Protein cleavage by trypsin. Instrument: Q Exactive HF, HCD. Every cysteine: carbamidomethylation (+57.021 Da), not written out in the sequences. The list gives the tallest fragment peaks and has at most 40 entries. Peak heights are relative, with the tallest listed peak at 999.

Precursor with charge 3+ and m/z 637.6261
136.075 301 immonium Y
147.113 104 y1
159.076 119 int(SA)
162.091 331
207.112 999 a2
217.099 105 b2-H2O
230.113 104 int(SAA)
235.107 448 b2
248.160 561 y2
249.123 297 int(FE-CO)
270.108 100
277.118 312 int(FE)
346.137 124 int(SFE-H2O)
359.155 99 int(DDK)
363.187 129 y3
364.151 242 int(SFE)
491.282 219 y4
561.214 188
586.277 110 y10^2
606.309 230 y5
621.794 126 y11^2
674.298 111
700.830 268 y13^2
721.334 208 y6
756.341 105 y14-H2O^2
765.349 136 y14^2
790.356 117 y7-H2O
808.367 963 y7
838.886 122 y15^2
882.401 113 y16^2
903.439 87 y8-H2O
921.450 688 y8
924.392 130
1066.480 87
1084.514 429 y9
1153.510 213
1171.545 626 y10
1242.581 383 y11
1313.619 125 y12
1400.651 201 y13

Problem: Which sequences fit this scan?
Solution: FSFESAASYLSDDKDTK
Certainty: 0.99

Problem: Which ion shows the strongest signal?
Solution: The identity of the m/z 207.112 peak is a2: the first 2 residues (FS), charge 1+, minus CO.

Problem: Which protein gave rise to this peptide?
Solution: Peptidyl-prolyl cis-trans isomerase family protein (PBR_2815, D8DZV4), residues 349 to 365.

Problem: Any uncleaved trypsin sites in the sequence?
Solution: The number of missed sites is 1: after K14.

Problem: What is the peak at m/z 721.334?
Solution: The peak at m/z 721.334 comes from y6, that is, the last 6 residues (DDKDTK), charge 1+.